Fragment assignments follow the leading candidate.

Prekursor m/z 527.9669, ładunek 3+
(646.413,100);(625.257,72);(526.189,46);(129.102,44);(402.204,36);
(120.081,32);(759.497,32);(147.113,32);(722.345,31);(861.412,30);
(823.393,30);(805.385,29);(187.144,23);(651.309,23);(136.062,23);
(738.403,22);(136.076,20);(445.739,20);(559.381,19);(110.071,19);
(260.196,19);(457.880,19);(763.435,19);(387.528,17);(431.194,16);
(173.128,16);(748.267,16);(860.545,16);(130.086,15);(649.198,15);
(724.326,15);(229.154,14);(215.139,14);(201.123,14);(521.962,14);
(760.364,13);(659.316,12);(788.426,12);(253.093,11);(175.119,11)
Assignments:
- y1 +K, 147.113
- y2 +L, 260.196
- y3²⁺ +L, 187.144
- y5 +SV, 559.381
- y6 +S, 646.413
- y7 +L, 759.497
- y8 +T, 860.545
- b7, 651.309
- b8 +A, 722.345
- b9 +T, 823.393
- y1-H2O, 129.102
- y1-NH3, 130.086
- b9-H2O, 805.385
- p-H2O³⁺, 521.962
- int LS-CO, 173.128
- int LS, 201.123
- int TL, 215.139
- imm(Y), 136.076
Match: KYSGTGGATLSSVLLK (0.99)
Molecular formula: C70H120N18O23; Calculated monoisotopic mass: 1580.8774 Da; Error: +0.9 ppm; Intensity explained: 50%; Bond coverage: 8 of 15; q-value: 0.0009; From protein: Putative 2C-like protein phosphatase (PA4673.14, C6JW52); Residues: 123-138; Measured neutral mass: 1580.879 Da; Order not fixed by the main ion series: K1-G7, S12-V13

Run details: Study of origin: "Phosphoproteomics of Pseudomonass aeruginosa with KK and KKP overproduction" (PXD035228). Biological source: Pseudomonas aeruginosa PAO1. Sample conditions: strain: PAO1; genotype: overexpression of pfkA-pfkB-pfpC (KKP) from pHERD20T; treatment: L-arabinose induction; medium: LB with ampicillin. The proteins underwent trypsin digestion. Instrument used: Q Exactive HF. Fragmentation used: HCD.